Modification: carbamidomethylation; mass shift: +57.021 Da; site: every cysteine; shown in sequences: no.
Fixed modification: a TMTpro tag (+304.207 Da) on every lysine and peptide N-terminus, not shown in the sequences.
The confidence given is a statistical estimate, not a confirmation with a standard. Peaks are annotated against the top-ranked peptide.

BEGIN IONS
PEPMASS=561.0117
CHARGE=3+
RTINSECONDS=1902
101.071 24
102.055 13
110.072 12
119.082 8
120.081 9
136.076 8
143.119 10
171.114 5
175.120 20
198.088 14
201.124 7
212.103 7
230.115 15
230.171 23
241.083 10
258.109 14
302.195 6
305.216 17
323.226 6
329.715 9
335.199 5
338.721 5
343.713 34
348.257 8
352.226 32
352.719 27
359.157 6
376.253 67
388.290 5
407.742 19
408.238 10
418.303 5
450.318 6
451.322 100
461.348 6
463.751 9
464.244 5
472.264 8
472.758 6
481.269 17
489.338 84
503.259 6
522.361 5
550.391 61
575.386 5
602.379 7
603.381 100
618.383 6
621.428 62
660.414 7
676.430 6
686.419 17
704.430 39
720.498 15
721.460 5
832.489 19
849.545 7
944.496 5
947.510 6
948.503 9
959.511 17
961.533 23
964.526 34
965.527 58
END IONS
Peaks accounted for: 451.322 [y1] | 550.391 [y2] | 621.428 [y3] | 720.498 [y4] | 849.545 [y5] | 376.253 [b1] | 489.338 [b2] | 603.381 [b3] | 704.430 [b4] | 832.489 [b5] | 961.533 [b6] | 686.419 [b4-18] | 944.496 [b6-17] | 348.257 [a1] | 461.348 [a2] | 575.386 [a3] | 676.430 [a4] | 143.119 [VA-28 internal] | 171.114 [VA internal] | 212.103 [TQ-18 internal] | 230.115 [TQ internal] | 258.109 [QE internal] | 359.157 [TQE internal] | 101.071 [imm. Q] | 102.055 [imm. E] | 305.216 [tag ion]
Top candidate: AINTQEVAVK
Assignment confidence: near certain, 99%
Other contenders: none in contention
Elemental formula: C62[13C]14H131N15[15N]4O22; Intensity explained: 60%; Cleavages seen: 9 of 9; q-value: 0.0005; From protein: Huntingtin-interacting protein 1 (Hip1, Q8VD75); Residues: 47-56; Organism: Mus musculus; Observed mass: 1680.013 Da; Order not shown by the fragments: none

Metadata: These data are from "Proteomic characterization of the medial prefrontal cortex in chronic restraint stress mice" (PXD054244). The material is from Mus musculus. Sample details: material: medial prefrontal cortex. The proteins were cleaved with trypsin. The spectra were recorded on Orbitrap Fusion Lumos.